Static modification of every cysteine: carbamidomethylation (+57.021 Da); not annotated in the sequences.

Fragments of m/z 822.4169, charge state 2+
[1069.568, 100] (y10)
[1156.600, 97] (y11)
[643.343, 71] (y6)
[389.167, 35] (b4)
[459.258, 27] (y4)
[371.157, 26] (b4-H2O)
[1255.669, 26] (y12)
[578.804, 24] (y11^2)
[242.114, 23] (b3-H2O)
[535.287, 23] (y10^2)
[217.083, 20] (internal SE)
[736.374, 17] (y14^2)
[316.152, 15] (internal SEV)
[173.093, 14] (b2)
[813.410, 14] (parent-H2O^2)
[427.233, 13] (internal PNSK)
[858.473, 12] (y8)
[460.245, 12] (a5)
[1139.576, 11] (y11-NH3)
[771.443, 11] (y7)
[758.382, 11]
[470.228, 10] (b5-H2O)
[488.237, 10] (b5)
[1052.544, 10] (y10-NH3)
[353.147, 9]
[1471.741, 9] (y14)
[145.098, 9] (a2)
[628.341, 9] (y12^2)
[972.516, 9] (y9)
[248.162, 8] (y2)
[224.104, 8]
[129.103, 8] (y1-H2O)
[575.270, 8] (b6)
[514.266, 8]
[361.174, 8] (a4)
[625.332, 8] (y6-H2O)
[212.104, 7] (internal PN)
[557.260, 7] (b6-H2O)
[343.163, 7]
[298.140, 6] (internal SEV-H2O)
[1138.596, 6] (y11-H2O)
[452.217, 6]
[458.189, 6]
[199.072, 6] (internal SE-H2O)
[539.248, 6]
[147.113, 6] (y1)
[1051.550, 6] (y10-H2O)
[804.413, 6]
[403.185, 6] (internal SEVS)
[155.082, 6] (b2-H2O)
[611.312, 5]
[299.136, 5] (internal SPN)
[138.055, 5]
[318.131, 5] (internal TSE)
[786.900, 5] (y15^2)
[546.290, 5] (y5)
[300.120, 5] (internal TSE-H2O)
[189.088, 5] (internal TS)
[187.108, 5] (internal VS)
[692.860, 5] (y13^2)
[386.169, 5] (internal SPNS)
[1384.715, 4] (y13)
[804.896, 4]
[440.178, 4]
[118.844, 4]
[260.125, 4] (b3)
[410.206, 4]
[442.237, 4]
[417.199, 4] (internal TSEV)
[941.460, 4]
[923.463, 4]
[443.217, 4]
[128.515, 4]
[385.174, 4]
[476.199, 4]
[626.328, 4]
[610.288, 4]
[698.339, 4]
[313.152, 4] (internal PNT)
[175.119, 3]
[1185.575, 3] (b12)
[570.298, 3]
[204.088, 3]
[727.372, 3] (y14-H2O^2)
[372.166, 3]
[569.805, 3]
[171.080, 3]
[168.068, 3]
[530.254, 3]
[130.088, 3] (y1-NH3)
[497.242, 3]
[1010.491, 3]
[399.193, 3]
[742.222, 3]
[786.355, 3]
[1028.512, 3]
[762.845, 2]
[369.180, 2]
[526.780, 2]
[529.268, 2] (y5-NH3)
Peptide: ATSEVSPNSKPSPNTK 0.99
Formula: C68H114N20O27
Calculated monoisotopic mass: 1642.8162 Da
Backbone bonds with an ion: 14 of 15
Protein's organism: Homo sapiens
Precursor neutral mass: 1642.819 Da
Residues whose order the peaks leave open: P13-N14

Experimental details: Sampled organism(s): Homo sapiens. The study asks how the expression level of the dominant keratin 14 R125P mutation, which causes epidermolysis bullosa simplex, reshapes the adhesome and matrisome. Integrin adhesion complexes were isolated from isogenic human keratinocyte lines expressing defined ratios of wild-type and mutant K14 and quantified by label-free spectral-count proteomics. Experimental condition: material: integrin adhesion complexes from keratinocytes; time: 72 h culture; extract: DTBP-crosslinked integrin adhesion complex isolation, in-gel trypsin digestion. The proteins were cleaved with trypsin. The peptides were measured on Q Exactive HF.